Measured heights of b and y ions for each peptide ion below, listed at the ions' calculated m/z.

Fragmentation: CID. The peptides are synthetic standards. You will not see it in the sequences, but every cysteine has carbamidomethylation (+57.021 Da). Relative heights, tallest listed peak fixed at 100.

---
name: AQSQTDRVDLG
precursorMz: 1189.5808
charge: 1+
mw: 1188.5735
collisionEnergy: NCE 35
mz: [559.320,674.347,787.369,886.438,903.453,990.485,1001.465,1114.549]
intensity: [22.0,2.0,8.0,2.0,6.0,3.0,100.0,9.0]
assignment: ["y5","y6","b7","b8","y8","y9","b9","b10"]

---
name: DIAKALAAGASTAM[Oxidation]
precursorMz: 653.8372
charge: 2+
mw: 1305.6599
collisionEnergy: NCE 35
mz: [229.118,237.090,300.155,338.138,342.208,406.237,425.170,428.250,441.756,485.272,496.207,499.287,504.263,535.796,539.782,553.229,571.314,596.324,612.372,624.266,683.409,695.303,754.446,808.387,811.467,879.424,882.504,969.536,1007.519,1070.584,1078.556,1141.621]
intensity: [6.0,10.0,4.0,6.0,3.0,3.0,52.0,6.0,8.0,4.0,16.0,11.0,8.0,12.0,27.0,98.0,11.0,48.0,78.0,100.0,85.0,70.0,98.0,16.0,21.0,13.0,75.0,17.0,7.0,13.0,6.0,37.0]
assignment: ["b2","y2","b3","y3","b7++","b9++","y4","b4","b10++","b11++","y5","b5","y11++","b12++","y12++","y6","b13++","y13++","b6","y7","b7","y8","b8","y9","b9","y10","b10","b11","y11","b12","y12","b13"]

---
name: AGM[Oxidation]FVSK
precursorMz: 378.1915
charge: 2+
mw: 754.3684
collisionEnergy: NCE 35
mz: [129.066,147.113,234.145,276.101,314.162,333.213,342.673,423.170,480.282,522.238,609.270,627.317,684.339]
intensity: [29.0,17.0,80.0,25.0,52.0,27.0,23.0,16.0,100.0,43.0,17.0,72.0,51.0]
assignment: ["b2","y1","y2","b3","y5++","y3","y6++","b4","y4","b5","b6","y5","y6"]

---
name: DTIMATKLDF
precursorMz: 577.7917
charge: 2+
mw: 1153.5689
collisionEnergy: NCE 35
mz: [166.086,217.082,281.113,312.174,330.166,394.197,413.212,461.206,469.754,495.252,520.278,522.292,532.244,623.340,633.291,694.377,761.386,825.417,874.470,938.502,989.497]
intensity: [9.0,7.0,14.0,17.0,10.0,40.0,100.0,11.0,16.0,41.0,4.0,25.0,25.0,17.0,7.0,20.0,4.0,29.0,13.0,7.0,36.0]
assignment: ["y1","b2","y2","y5++","b3","y3","y7++","b4","y8++","b9++","y9++","y4","b5","y5","b6","y6","b7","y7","b8","y8","b9"]

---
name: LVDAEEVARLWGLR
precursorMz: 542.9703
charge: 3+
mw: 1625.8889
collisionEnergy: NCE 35
mz: [213.160,328.187,345.224,400.748,436.267,485.801,492.261,528.266,531.304,550.322,614.844,644.388,650.362,670.354,707.875,757.410]
intensity: [5.0,1.0,1.0,1.0,1.0,2.0,3.0,5.0,2.0,1.0,4.0,1.0,5.0,1.0,100.0,5.0]
assignment: ["b2","b3","y3","y6++","y7++","y8++","b9++","b5","y4","y9++","y10++","y5","y11++","b12++","y12++","y13++"]